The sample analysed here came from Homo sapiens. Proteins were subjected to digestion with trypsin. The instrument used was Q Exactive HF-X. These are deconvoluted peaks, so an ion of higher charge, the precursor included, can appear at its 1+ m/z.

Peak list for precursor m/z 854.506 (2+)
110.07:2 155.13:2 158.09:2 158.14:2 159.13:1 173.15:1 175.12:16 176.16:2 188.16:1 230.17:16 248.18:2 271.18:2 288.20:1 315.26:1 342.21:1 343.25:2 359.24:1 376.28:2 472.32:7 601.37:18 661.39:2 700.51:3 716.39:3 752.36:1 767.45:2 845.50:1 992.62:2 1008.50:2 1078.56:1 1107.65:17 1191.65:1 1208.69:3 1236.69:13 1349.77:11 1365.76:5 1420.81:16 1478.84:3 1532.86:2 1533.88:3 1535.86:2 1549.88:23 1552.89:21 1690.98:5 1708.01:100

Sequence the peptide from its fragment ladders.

The neutral mass of the precursor (m/z 854.506, 2+) is 1706.997 Da.

y series, reading in from the C-terminus, initial value water plus a proton (19.018):
y1 175.12: +156.10 = R
y2 288.20: +113.08 = L/I
y3 359.24: +71.04 = A
y4 472.32: +113.08 = L/I
y5 601.37: +129.05 = E
y6 716.39: +115.02 = a gap consistent with D
y8 1008.50: +292.11 = a gap that could be E + Y
y9 1365.76: +357.26 = K(+229.16)
From the last y ion to the intact peptide (MH+): 342.24 = L/I with the terminal +229.16

We read the b series from the N-terminus, starting from a proton (1.007):
b1 343.25: +342.24 = L/I with the terminal +229.16
b2 700.51: +357.26 = K(+229.16)
b4 992.62: +292.11 = a gap that could be E + Y
b5 1107.65: +115.03 = a gap consistent with D
b6 1236.69: +129.04 = E
b7 1349.77: +113.08 = L/I
b8 1420.81: +71.04 = A
Remaining mass between the last b ion and MH+ - H2O: 269.18 = a gap that could be L/I + R

Sequence with mass gaps: [TMT6plex]-LK[TMT6plex][292.11][115.03]ELALR. L stands for leucine or isoleucine, which have the same mass.

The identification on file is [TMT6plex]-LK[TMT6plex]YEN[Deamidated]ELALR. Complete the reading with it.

- YE: calculated 292.106, observed 292.11
- N[Deamidated]: calculated 115.027, observed 115.03
Calculated mass 1706.997 Da; observed 1706.997 Da.

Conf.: near certain, 99%
Ions assigned:
- 158.09: y1-NH3
- 175.12: y1
- 230.17: tag ion
- 271.18: y2-NH3
- 288.20: y2
- 315.26: a1
- 342.21: y3-NH3
- 343.25: b1
- 359.24: y3
- 472.32: y4
- 601.37: y5
- 700.51: b2
- 716.39: y6
- 767.45: b9++
- 845.50: prec-H2O++
- 992.62: b4
- 1008.50: y8
- 1107.65: b5
- 1208.69: a6
- 1236.69: b6
- 1349.77: b7
- 1365.76: y9
- 1420.81: b8
- 1708.01: prec